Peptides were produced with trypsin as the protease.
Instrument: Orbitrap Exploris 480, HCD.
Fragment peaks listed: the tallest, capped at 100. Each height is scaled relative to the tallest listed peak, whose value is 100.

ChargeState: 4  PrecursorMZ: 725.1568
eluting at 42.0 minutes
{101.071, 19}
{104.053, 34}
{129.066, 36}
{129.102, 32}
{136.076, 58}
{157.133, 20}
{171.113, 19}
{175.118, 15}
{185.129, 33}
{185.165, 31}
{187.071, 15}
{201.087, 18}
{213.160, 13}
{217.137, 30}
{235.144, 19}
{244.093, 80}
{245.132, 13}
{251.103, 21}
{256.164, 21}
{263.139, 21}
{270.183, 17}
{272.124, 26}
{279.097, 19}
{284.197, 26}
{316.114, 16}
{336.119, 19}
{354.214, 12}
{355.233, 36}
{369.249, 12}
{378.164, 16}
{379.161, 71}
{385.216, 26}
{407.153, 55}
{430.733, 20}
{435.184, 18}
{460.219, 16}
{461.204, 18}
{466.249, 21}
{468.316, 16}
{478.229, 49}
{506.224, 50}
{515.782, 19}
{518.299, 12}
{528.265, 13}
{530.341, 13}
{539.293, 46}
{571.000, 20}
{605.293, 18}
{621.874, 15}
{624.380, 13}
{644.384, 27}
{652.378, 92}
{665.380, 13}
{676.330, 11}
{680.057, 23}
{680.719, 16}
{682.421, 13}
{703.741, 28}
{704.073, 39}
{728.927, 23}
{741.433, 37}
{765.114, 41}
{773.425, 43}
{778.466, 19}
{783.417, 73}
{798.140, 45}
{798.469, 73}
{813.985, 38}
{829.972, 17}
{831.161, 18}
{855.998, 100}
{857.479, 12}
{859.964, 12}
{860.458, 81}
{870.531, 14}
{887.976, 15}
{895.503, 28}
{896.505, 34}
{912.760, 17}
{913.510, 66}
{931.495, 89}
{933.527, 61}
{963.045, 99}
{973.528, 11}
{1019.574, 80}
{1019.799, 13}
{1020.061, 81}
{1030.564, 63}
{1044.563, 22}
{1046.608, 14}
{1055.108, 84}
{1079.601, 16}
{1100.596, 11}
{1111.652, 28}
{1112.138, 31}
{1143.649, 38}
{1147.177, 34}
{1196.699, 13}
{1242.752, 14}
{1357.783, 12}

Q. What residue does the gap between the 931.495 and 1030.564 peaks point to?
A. That is a gap of 99.069, so it matches valine (V) (residue mass 99.068).

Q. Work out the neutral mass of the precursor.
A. 2896.598 Da, obtained as 4 × (m/z − 1.00728).

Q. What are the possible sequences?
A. AGDYVVALAIVDPQKTLLVASENGLGKR
Confidence: 99%

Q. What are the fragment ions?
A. a2 = 101.071; b2 = 129.066; imm Y = 136.076; int AL-CO = 157.133; int VA = 171.113; y1 = 175.118; int AL = 185.129; int IV-CO = 185.165; int IV = 213.160; int YV-CO = 235.144; b3 = 244.093; int DY-CO = 251.103; int ALA = 256.164; int YV = 263.139; int VVA = 270.183; int DY = 279.097; int VAL = 284.197; int GDY = 336.119; int PQK = 354.214; int VALA = 355.233; int ALAI = 369.249; int DYV = 378.164; a4 = 379.161; b4 = 407.153; y8++ = 430.733; int GDYV = 435.184; y9++ = 466.249; a5 = 478.229; b5 = 506.224; y10++ = 515.782; y5 = 530.341; y16+++ = 571.000; b6 = 605.293; y6 = 644.384; b7 = 676.330; y19+++ = 680.057; y20+++ = 703.741; y20+++ M+1 = 704.073; y21+++ = 741.433; y22+++ = 765.114; y7 = 773.425; y23+++ = 798.140; y15-H2O++ = 798.469; y24+++ = 831.161; y16++ = 855.998; b9 = 860.458; y17++ = 913.510; y9 = 931.495; y18++ = 963.045; b10 = 973.528; b20++ = 1019.574; y10 = 1030.564; y20++ = 1055.108; y21++ = 1111.652; y11 = 1143.649; y22++ = 1147.177; y23++ = 1196.699; y13 = 1357.783

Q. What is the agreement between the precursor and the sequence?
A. By calculation the m/z is 725.1578, which means an error of -1.4 ppm.

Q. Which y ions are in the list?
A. y1, y5, y6, y7, y8, y9, y10, y11, y13, y16, y17, y18, y19, y20, y21, y22, y23 and y24.

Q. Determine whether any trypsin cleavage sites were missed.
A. n = 2; after K15 and K27.

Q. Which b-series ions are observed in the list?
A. b2, b3, b4, b5, b6, b7, b9, b10 and b20.